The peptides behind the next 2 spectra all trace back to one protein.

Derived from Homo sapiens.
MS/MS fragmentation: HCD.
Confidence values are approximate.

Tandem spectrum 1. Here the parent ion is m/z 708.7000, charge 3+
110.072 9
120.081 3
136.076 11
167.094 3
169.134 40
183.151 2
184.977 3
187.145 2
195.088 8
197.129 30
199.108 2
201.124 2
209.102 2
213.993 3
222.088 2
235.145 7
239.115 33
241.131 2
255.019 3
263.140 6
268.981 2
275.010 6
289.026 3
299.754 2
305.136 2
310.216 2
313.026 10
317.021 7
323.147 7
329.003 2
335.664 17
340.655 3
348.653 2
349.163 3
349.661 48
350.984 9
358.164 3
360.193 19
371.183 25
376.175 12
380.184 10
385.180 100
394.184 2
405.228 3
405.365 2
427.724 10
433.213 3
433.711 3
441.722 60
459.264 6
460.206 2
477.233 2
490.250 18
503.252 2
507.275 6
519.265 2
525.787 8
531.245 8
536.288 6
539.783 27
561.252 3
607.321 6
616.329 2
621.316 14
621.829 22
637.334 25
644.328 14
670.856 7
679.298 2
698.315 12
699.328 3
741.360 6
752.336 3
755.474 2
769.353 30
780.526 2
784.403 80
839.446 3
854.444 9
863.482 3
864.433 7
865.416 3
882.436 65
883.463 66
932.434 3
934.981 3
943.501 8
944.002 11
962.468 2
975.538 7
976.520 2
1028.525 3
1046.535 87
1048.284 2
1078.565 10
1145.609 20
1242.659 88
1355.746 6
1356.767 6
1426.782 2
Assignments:
380.184 y3
536.288 y4
637.334 y5
784.403 y6
883.463 y7
1046.535 y8
1145.609 y9
1242.659 y10
621.829 y10^2
1355.746 y11
1426.782 y12
839.446 y14^2
943.501 y16^2
239.115 b2
376.175 b3
561.252 b5
698.315 b6
349.661 b6^2
769.353 b7
385.180 b7^2
882.436 b8
441.722 b8^2
490.250 b9^2
1078.565 b10
539.783 b10^2
621.316 b11^2
670.856 b12^2
519.265 y4-NH3
1028.525 y8-H2O
934.981 y16-NH3^2
358.164 b3-H2O
340.655 b6-H2O^2
864.433 b8-H2O
865.416 b8-NH3
433.213 b8-NH3^2
962.468 b9-NH3
741.360 a7
854.444 a8
169.134 int. PV-CO
197.129 int. PV
199.108 int. PT
235.145 int. VY-CO
263.140 int. VY
310.216 int. LPV
323.147 int. HAN
360.193 int. PVY
394.184 int. ANHA
405.228 int. FTR
459.264 int. PVYV
460.206 int. HHAN
110.072 immonium H
120.081 immonium F
136.076 immonium Y
944.002 y16^2+i
Assignment: THHANHALPVYVFTRPTY - 0.99

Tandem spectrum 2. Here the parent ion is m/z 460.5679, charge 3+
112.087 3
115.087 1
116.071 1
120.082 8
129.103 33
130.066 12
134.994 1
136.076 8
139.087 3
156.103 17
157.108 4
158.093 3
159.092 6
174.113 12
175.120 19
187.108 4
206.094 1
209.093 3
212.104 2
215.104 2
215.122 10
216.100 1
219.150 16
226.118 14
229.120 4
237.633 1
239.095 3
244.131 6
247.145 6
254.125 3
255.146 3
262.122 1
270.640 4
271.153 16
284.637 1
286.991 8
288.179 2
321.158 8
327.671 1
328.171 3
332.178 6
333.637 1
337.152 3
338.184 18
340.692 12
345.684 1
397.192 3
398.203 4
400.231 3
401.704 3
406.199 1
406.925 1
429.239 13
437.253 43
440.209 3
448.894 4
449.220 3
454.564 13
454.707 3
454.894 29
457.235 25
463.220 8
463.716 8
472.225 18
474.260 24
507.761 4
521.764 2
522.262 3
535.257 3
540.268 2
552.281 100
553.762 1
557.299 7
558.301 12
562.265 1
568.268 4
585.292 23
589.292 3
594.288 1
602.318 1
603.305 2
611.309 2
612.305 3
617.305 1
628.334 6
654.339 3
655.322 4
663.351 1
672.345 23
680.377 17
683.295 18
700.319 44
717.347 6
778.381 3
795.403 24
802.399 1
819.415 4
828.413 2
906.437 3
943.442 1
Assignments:
175.120 y1
338.184 y2
437.253 y3
552.281 y4
680.377 y5
340.692 y5^2
795.403 y6
398.203 y6^2
271.153 b2
457.235 b3
229.120 b3^2
585.292 b4
700.319 b5
828.413 b6
943.442 b7
472.225 b7^2
521.764 b8^2
157.108 y1-H2O
158.093 y1-NH3
321.158 y2-NH3
535.257 y4-NH3
663.351 y5-NH3
332.178 y5-NH3^2
778.381 y6-NH3
906.437 y7-NH3
254.125 b2-NH3
440.209 b3-NH3
568.268 b4-NH3
284.637 b4-NH3^2
683.295 b5-NH3
406.199 b6-NH3^2
463.220 b7-H2O^2
463.716 b7-NH3^2
594.288 b9-H2O^2
429.239 a3
557.299 a4
454.564 prec-H2O^3
454.894 prec-NH3^3
187.108 int. DV-CO
215.104 int. DV
244.131 int. DK
112.087 immonium R-NH3
136.076 immonium Y
159.092 immonium W
522.262 b8^2+i
Assignment: RNWQDKDVYR - 0.99

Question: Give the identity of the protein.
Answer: Hyaluronidase-2 (HYAL2, Q12891).

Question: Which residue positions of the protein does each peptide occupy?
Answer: RNWQDKDVYR (143-152), THHANHALPVYVFTRPTY (281-298).

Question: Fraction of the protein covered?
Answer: 28 of its 473 residues (6%).